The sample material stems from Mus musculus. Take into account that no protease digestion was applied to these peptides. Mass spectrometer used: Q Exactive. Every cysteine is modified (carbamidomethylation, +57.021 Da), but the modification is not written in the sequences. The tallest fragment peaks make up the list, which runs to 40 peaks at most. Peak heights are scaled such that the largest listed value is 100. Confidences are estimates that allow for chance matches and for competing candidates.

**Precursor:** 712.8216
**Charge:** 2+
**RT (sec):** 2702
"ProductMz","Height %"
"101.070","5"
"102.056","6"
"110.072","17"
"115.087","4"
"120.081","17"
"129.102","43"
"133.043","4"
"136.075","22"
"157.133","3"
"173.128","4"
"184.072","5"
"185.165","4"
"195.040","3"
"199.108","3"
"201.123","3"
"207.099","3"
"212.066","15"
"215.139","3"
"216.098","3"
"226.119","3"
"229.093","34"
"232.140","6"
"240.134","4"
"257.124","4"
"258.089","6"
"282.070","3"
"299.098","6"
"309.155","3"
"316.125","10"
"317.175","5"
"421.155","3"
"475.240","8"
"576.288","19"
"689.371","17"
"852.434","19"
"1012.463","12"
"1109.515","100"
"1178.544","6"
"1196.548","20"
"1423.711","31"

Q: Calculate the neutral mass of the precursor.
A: It comes to 1423.629 Da, via (m/z − 1.00728) × 2.

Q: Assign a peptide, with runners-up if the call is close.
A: NNSPCYITGWGR
Assignment confidence: very strong, 99%

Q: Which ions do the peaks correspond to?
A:
1109.515	y9
229.093	b2
136.075	immonium Y
1196.548	y10
852.434	y7
576.288	y5
689.371	y6
212.066	b2-17
1012.463	y8
316.125	b3
475.240	y4
299.098	b3-17
232.140	y2
1178.544	y10-18
258.089	int PC
133.043	immonium C(cam)
421.155	int PCY
215.139	int IT

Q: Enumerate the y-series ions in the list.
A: y2, y4, y5, y6, y7, y8, y9 and y10.

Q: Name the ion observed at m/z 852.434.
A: For m/z 852.434, the assignment is y7: the last 7 residues (YITGWGR), charge 1+.

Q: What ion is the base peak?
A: At m/z 1109.515 the ion is y9, which denotes the last 9 residues (PCYITGWGR), charge 1+.

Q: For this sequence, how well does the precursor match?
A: The m/z should be 712.8224 in theory, so the error is -1.1 ppm.